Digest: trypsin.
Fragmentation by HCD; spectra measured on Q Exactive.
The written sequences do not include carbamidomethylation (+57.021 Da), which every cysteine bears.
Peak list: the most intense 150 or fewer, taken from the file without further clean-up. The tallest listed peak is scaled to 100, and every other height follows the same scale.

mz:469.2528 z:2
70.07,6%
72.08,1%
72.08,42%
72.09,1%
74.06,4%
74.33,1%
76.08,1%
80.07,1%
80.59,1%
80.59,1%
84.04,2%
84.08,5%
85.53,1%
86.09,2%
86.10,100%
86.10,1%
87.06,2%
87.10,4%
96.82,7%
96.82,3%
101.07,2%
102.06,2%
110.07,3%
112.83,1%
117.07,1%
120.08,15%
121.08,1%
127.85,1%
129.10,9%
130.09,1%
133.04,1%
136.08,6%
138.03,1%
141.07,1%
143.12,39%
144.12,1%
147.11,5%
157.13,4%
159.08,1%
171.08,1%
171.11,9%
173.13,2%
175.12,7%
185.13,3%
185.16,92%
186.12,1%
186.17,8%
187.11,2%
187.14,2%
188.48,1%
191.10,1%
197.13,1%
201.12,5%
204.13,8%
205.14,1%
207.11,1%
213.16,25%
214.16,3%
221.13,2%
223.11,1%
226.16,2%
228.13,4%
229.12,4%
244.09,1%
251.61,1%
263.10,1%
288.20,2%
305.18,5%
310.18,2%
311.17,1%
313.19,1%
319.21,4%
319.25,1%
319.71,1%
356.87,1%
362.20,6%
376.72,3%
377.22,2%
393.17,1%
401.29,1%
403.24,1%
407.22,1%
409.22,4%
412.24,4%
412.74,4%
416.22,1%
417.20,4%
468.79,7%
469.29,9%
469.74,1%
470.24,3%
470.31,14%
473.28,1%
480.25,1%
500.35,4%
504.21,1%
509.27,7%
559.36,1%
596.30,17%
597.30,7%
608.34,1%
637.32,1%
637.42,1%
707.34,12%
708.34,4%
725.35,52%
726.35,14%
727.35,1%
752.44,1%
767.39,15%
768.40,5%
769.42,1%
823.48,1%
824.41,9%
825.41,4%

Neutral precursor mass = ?
M = (m/z − 1.00728) × 2 = 936.491 Da.

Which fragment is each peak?
imm(V) 72.08; imm(T) 74.06; imm(E-18) 84.04; imm(K-17) 84.08; imm(L/I) 86.10; imm(L/I) isotope 87.10; imm(E) 102.06; imm(F) 120.08; imm(F) isotope 121.08; y1-18 129.10; y1-17 130.09; internal GT-18 141.07; y1 147.11; internal GT 159.08; a2 185.16; y2-18 186.12; a2 isotope 186.17; y2-17 187.11; internal VE-28 201.12; y2 204.13; y2 isotope 205.14; b2 213.16; b2 isotope 214.16; internal VE 229.12; y3 305.18; y4 362.20; internal SFGT 393.17; y5 509.27; y6 596.30; y6 isotope 597.30; y7-18 707.34; y7-18 isotope 708.34; y7 725.35; y7 isotope 726.35; y7 2nd isotope 727.35; y8 824.41; y8 isotope 825.41

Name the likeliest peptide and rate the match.
LVESFGTGK
Match probability: 0.99

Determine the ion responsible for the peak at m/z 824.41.
The ion y8 accounts for m/z 824.41: the last 8 residues (VESFGTGK), charge 1+.

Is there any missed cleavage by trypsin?
Zero missed sites.

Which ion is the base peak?
m/z 86.10 corresponds to imm(L/I), i.e. the immonium ion of leucine or isoleucine.